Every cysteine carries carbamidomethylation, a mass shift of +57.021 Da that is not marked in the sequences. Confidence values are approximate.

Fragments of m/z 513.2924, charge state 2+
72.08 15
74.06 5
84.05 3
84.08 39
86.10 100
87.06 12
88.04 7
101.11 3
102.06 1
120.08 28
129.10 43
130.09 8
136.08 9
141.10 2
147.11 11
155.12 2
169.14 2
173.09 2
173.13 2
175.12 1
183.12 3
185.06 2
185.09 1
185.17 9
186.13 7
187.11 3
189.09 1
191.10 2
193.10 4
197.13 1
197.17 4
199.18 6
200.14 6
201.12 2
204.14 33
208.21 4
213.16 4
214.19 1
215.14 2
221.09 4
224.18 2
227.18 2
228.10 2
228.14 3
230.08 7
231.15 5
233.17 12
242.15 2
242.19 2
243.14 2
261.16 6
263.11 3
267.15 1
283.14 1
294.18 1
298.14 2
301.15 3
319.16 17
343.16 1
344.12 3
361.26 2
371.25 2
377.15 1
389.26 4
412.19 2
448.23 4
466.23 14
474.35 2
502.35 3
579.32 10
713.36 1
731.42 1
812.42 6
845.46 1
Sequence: [+42.0106]-LLPPPFDGK, confident
Modifications: acetylation on the N-terminus | Chemical formula: C50H76N10O13 | Calculated monoisotopic mass: 1024.5593 Da | Error: +10.6 ppm | Share of listed intensity explained: 61% | Neutral mass: 1024.570 Da
Ion assignments: 84.08 is Imm-K-NH3, 86.10 is Imm-L/I, 88.04 is Imm-D, 101.11 is Imm-K, 120.08 is Imm-F, 129.10 is y1-H2O, 130.09 is y1-NH3, 147.11 is y1, 186.13 is y2-H2O, 187.11 is y2-NH3, 204.14 is y2, 263.11 is internal FD, 301.15 is y3-H2O, 319.16 is y3, 448.23 is y4-H2O, 466.23 is y4

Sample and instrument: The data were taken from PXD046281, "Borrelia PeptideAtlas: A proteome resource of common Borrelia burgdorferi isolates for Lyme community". The sample was obtained from Borreliella burgdorferi. Conditions of this sample: strain: B31; time: stationary phase; method: Q Exactive.